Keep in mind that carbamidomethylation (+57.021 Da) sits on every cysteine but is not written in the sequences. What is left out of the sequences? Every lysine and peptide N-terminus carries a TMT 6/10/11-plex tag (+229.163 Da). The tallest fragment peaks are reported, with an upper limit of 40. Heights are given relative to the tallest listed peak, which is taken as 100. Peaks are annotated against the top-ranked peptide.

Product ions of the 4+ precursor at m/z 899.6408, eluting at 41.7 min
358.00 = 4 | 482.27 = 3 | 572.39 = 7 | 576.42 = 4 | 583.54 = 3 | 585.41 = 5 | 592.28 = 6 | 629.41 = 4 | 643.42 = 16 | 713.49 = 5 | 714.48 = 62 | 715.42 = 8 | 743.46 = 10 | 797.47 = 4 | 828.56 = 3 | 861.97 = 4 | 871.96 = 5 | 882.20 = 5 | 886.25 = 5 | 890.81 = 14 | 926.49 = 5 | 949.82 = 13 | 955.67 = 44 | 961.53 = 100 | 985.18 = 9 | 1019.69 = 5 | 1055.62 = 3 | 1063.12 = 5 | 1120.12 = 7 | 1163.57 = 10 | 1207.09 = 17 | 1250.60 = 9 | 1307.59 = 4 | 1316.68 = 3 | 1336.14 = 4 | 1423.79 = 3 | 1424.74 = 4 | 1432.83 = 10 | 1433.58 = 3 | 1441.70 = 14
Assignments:
572.39: b4
643.42: b5
714.48: b6
715.42: b6 13C
797.47: y17 2+
861.97: y18 2+
926.49: y19 2+
955.67: y29-H2O 3+
961.53: y29 3+
985.18: y30 3+
1019.69: y20 2+
1063.12: y21 2+
1120.12: y22 2+
1163.57: y23 2+
1207.09: y24 2+
1250.60: y25 2+
1307.59: y26 2+
1336.14: y27 2+
1432.83: y29-H2O 2+
1441.70: y29 2+
Putative peptide: SLAAAAPNGNSSSNSWEEGSSGSSSDEEHGGGGMR (90%)
Modified residues: only the fixed ones | Elemental formula: C139[13C]4H220N45[15N]O61S | Calculated mass: 3594.5352 Da | Source protein: REST corepressor 1 (RCOR1, Q9UKL0) | Residues: 72-106 | Precursor neutral mass: 3594.534 Da | Order taken from the database: S1-A4, P7-N8, G19-R35

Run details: The sample under study is from Homo sapiens. Conditions of this sample: run type: fraction series; strain: Jurkat; material: cells; health: T-cell acute lymphoblastic leukemia cell line; time: 4 hours; tmt channels: vehicle (DMSO) x3, ALV1 1 µM, ALV2 1 µM; fraction: 8. The protease here was trypsin. Instrument used: Orbitrap Fusion Lumos. Fragmentation used: CID. The fragment scans are low resolution (about ±0.5 m/z).